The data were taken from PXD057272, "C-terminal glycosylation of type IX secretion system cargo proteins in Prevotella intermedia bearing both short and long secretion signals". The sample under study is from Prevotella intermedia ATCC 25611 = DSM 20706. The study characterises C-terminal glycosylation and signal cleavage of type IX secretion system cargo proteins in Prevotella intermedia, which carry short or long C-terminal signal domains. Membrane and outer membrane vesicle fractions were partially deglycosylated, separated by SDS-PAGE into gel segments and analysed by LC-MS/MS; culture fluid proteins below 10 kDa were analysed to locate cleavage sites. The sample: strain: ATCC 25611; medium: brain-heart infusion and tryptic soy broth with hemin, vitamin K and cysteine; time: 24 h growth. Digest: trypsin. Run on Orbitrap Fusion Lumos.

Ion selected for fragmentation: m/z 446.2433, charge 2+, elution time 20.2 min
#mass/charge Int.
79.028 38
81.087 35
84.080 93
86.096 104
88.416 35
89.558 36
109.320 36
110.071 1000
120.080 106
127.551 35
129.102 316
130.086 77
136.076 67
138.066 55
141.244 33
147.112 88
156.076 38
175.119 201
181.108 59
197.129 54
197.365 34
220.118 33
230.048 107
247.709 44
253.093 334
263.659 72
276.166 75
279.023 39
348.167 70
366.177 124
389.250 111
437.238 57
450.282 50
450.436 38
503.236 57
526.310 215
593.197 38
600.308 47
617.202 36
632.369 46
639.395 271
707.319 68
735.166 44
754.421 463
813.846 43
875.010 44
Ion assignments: 86.096 is L/I immonium; 110.071 is H immonium; 175.119 is y1+; 253.093 is b2+; 263.659 is y4++; 276.166 is y2+; 348.167 is b3-H2O+; 366.177 is b3+; 389.250 is y3+; 437.238 is p-H2O++; 503.236 is b4+; 526.310 is y4+; 639.395 is y5+; 754.421 is y6+
Interpretation: HDLHLTR
Confidence in the match: secure
Precursor mass error: -0.2 ppm; Intensity explained: 62%; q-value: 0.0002; Measured neutral mass: 890.472 Da; Peptide ends: one end was not made by the enzyme; Stretches of unproven order: none